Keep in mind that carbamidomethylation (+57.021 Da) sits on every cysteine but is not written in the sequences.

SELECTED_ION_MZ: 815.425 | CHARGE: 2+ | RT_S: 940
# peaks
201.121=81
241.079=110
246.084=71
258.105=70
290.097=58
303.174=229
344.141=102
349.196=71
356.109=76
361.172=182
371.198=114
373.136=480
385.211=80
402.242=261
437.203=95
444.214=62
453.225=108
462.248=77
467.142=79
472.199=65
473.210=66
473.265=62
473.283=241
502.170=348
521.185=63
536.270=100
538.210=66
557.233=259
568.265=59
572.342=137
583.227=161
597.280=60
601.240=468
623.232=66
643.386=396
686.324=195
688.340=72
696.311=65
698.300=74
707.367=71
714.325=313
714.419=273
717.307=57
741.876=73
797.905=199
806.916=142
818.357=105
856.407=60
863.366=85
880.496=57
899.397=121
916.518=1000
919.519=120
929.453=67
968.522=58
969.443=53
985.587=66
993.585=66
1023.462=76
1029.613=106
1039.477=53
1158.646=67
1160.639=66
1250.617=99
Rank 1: VEDQELTTAAVAVGAR
Match confidence: 0.99
Chemical formula: C68H116N20O26; Calculated monoisotopic mass: 1628.8370 Da; Matched intensity: 57%; Bond coverage: 10 of 15; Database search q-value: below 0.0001; From protein: Outer membrane autotransporter barrel domain protein (Amuc_1537, B2ULH1); Species: Akkermansia muciniphila; Observed mass: 1628.835 Da
Peak labels: 201.121 (a2); 258.105 (internal QE); 303.174 (y3); 344.141 (b3); 349.196 (y8-NH3++); 385.211 (y4-NH3); 402.242 (y4); 472.199 (b4); 473.283 (y5); 502.170 (internal EDQE); 572.342 (y6); 583.227 (b5-H2O); 601.240 (b5); 643.386 (y7); 686.324 (a6); 696.311 (b6-H2O); 714.325 (b6); 714.419 (y8); 806.916 (prec-NH3++); 899.397 (b8-NH3); 916.518 (y10); 969.443 (b9-H2O); 1029.613 (y11); 1158.646 (y12)

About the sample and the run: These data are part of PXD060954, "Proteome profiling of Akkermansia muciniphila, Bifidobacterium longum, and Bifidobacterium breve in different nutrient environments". The specimen is from Akkermansia muciniphila ATCC BAA-835. Sample details: strain: ATCC BAA-835; treatment: monoculture; medium: BHI base medium; material: cell pellet; time: 24 h. Cleaved with trypsin. MS used: timsTOF Pro.